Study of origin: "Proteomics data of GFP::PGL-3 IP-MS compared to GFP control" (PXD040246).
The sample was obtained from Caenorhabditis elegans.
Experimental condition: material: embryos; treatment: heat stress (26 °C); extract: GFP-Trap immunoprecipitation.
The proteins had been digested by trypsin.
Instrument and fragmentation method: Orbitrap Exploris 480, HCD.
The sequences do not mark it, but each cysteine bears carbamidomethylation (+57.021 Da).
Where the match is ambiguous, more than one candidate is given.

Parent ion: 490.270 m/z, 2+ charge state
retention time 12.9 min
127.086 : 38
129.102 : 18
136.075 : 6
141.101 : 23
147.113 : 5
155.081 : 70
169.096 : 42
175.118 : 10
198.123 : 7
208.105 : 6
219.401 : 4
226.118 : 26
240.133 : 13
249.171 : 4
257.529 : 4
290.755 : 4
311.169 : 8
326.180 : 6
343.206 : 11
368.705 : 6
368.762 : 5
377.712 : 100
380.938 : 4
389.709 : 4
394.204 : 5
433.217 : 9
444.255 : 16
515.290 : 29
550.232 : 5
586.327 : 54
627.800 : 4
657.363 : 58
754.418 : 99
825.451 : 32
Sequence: GPAPAAATPAR
Confidence: firm
Modified residues: none; Formula: C42H70N14O13; Calculated monoisotopic mass: 978.5247 Da; Backbone bonds with an ion: 8 of 10; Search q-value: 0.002; From protein: 26S proteasome non-ATPase regulatory subunit 2 (rpn-1, Q9GZH5); Protein positions: 635-645; Taxon: Caenorhabditis elegans; Observed mass: 978.525 Da; Order taken from the database: G1-P2, P9-A10
Annotation: 127.086 a2 | 141.101 int PA-CO | 155.081 b2 | 169.096 int PA | 175.118 y1 | 198.123 a3 | 208.105 b3-H2O | 226.118 b3 | 240.133 int APA | 311.169 int APAA | 326.180 y3-NH3 | 343.206 y3 | 368.705 y8-H2O^2 | 377.712 y8^2 | 394.204 b5 | 444.255 y4 | 515.290 y5 | 586.327 y6 | 657.363 y7 | 754.418 y8 | 825.451 y9